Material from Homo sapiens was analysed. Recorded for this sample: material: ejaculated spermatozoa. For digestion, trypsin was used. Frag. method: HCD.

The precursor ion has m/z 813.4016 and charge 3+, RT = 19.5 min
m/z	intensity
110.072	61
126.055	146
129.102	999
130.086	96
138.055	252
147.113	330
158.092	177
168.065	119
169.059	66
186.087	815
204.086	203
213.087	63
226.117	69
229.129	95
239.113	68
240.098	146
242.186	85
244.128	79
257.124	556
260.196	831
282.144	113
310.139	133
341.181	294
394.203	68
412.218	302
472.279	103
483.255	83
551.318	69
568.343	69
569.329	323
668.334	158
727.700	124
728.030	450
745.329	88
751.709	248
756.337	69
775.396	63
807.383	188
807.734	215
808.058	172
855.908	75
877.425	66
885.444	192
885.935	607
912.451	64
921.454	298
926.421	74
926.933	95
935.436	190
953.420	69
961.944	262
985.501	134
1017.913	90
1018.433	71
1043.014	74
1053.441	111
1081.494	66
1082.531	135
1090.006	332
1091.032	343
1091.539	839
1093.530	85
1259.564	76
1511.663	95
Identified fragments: 129.102 y1-H2O, 1091.539 y22++, 260.196 y2, 186.087 b2, 885.935 y18++, 257.124 b3, 728.030 y22+++, 1090.006 b23++, 147.113 y1, 569.329 y5, 412.218 int. APDK, 921.454 y19++, 341.181 int. PDK, 751.709 y23+++, 807.734 p-NH3+++, 935.436 b20++, 158.092 a2, 668.334 b7, 240.098 b3-NH3, 1082.531 y22-H2O++, 985.501 y20++, 310.139 int. PPN(deam), 282.144 int. SPP, 472.279 y4, 130.086 y1-NH3, 926.933 b20-NH3++, 229.129 a3, 242.186 y2-H2O, 244.128 int. DK, 1043.014 y21++, 926.421 b20-H2O++, 226.117 int. APG, 239.113 b3-H2O, 1081.494 b12, 169.059 b2-NH3, 877.425 y18-NH3++, 912.451 y19-H2O++, 213.087 int. PD
Candidate: NAAPDKAPGSGDRVSGSSQSPPN(deam)LK
Conf.: 0.90
Next best: none found
Modified residues: deamidation on N23; Chemical formula: C100H164N32O39; Intensity explained: 75%; Cleavages seen: 11 of 24; From protein: A-kinase anchor protein 3 (AKAP3, O75969); Precursor neutral mass: 2437.183 Da; Stretches of unproven order: N1-A2, P8-D12, R13-S20, P22-N23